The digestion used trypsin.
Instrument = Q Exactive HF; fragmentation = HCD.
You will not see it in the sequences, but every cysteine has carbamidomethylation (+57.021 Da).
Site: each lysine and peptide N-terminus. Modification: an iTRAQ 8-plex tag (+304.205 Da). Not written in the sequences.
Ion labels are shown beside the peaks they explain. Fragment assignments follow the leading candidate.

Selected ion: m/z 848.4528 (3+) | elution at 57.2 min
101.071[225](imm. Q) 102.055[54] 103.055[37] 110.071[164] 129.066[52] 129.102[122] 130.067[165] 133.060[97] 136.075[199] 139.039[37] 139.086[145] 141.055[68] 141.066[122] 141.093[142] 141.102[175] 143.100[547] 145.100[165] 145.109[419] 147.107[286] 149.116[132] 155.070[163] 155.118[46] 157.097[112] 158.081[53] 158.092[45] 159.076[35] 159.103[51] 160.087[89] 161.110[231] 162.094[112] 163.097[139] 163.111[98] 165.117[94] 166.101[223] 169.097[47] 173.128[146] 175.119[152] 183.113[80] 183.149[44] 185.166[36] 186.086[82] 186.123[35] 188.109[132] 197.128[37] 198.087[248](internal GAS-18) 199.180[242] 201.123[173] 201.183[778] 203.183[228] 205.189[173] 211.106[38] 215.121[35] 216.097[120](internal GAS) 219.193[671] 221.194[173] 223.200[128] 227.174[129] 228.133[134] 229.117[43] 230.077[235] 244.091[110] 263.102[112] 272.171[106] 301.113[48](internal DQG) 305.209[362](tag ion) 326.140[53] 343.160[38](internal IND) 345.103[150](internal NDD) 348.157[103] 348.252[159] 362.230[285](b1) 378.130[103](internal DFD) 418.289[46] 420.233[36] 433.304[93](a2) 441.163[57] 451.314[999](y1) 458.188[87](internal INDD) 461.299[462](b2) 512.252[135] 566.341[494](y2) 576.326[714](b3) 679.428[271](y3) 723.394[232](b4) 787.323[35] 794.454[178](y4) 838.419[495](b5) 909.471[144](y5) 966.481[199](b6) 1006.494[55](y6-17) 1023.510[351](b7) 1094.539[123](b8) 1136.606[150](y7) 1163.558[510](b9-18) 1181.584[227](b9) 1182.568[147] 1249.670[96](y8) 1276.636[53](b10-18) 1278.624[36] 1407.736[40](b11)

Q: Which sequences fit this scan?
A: GVDFDQGASIIINDDIDK - 0.99